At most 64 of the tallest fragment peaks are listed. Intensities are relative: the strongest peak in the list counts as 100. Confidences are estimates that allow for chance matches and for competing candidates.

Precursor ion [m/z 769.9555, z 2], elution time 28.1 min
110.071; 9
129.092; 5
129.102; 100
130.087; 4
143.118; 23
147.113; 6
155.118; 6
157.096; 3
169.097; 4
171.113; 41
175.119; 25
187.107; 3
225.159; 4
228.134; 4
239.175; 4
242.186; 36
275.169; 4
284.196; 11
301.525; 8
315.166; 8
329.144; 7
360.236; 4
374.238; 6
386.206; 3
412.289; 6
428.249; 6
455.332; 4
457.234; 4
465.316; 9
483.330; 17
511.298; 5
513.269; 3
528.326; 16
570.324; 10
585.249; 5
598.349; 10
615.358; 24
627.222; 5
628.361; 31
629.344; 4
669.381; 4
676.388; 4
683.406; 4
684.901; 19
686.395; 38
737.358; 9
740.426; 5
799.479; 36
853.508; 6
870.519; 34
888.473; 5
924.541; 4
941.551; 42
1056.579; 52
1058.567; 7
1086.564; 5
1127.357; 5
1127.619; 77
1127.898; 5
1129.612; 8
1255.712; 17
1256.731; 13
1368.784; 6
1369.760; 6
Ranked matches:
1. AVLKADAALASPAGKR - 0.99
Elemental formula: C67H119N21O20
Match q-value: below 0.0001
Observed mass: 1537.896 Da
Order not shown by the fragments: A1-V2, P12-A13, G14-K15
Fragment assignments:
ion	m/z
a(2)	143.118
PA internal	169.097
b(2)	171.113
y(1)	175.119
LK internal	242.186
b(3)	284.196
KAD internal	315.166
ADAA internal	329.144
y(3)	360.236
KADA internal	386.206
b(4)	412.289
LKAD internal	428.249
a(5)	455.332
b(5)-H2O	465.316
b(5)	483.330
y(5)-NH3	511.298
y(5)	528.326
b(6)	598.349
y(6)	615.358
y(13)^2	628.361
y(14)-NH3^2	676.388
y(14)^2	684.901
y(7)	686.395
b(8)	740.426
y(8)	799.479
b(9)	853.508
y(9)	870.519
b(10)	924.541
y(10)	941.551
y(11)	1056.579
y(12)	1127.619
y(13)	1255.712
y(14)	1368.784

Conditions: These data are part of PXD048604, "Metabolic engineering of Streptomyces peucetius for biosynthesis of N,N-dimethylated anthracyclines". The analysed material came from Streptomyces peucetius subsp. caesius. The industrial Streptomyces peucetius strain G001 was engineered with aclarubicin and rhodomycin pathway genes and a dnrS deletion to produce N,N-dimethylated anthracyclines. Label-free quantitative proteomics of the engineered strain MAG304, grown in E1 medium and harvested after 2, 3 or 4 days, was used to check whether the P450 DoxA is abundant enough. enzyme=trypsin. The peptide ions were fragmented by HCD; the mass spectrometer was Q Exactive HF.